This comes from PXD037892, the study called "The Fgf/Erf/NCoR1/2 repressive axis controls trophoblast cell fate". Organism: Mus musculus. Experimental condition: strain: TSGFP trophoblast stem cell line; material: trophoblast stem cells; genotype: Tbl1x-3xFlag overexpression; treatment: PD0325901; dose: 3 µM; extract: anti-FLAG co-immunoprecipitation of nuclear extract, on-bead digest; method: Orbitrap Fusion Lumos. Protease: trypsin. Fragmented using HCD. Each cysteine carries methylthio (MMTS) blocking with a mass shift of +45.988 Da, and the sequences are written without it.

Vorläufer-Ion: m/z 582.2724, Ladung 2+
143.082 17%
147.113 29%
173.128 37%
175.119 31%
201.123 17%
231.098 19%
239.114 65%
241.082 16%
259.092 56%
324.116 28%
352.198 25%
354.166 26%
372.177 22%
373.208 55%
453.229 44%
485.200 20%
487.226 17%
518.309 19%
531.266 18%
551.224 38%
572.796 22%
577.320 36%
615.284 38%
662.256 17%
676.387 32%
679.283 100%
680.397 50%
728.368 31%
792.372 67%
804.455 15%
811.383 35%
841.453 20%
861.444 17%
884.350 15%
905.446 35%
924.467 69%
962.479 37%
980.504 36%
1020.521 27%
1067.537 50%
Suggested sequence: EELIQNM[Oxidation]DR
How sure: secure, 99%
PTMs: oxidation on M7
Source protein: Nuclear receptor corepressor 2 (Ncor2, Q9WU42)
Location: 170-178
Taxon: Mus musculus
Observed mass: 1162.530 Da
Explained peaks: y5+ (679.283), y6+ (792.372), b2+ (259.092), y7++ (453.229), y5-CH4SO+ (615.284), y4+ (551.224), y7+ (905.446), y1+ (175.119), y6-CH4SO+ (728.368), b3-H2O+ (354.166), b3+ (372.177), y7-CH4SO+ (841.453), a2+ (231.098), y5-NH3+ (662.256), y4-CH4SO+ (487.226), b2-H2O+ (241.082)